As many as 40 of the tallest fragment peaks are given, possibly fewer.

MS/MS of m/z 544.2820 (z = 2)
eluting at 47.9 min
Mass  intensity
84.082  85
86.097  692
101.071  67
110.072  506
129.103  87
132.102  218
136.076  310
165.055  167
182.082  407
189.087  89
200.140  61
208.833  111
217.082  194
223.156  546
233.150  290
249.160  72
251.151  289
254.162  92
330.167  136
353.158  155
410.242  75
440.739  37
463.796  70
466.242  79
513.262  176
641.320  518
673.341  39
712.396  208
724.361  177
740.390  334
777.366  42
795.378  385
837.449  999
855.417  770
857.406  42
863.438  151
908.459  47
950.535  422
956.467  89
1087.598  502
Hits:
1. RPMQQVDTL | high
Formula: C45H78N14O15S
Bond coverage: 6 of 8
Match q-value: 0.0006
Protein: F-box only protein 38 (FBXO38, Q6PIJ6)
Residues: 1004-1012
Taxon: Homo sapiens
Order not fixed by the main ion series: R1-P2, M3-Q4
Labelled peaks:
immonium L/I	86.097
immonium Q	101.071
y1	132.102
y2	233.150
b2	254.162
y3-H2O	330.167
b4	513.262
b5	641.320
a6	712.396
b6	740.390
b7	855.417
b8	956.467

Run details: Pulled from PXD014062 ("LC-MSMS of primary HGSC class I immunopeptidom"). The sample was sourced from Homo sapiens. The analysis was done without digesting the sample with a protease. These spectra were measured on Q Exactive HF.